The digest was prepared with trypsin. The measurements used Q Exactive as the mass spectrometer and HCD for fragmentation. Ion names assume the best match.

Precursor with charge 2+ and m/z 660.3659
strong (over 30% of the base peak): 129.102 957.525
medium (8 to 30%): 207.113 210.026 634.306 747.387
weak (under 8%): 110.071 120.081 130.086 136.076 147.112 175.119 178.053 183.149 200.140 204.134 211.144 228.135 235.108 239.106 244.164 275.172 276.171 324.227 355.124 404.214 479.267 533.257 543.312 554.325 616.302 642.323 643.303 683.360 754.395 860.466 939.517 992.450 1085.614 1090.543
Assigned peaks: 147.11 y(1) +K, 204.13 y(2) +G, 275.17 y(3) +A, 404.21 y(4) +E, 533.26 y(5) +E, 634.31 y(6) +T, 747.39 y(7) +I, 860.47 y(8) +I, 957.53 y(9) +P, 479.27 y(9)^2, 1085.61 y(10) +K, 543.31 y(10)^2, 235.11 b(2) +SF, 129.10 y(1)-H2O, 130.09 y(1)-NH3, 939.52 y(9)-H2O, 207.11 a(2), 183.15 int PI-CO, 211.14 int PI, 276.17 int FK, 324.23 int PII, 683.36 int PIITEE, 120.08 imm(F)
Best match: SFKPIITEEAGK 50% / SFKPLITEEAGK 50%
Measured neutral mass: 1318.717 Da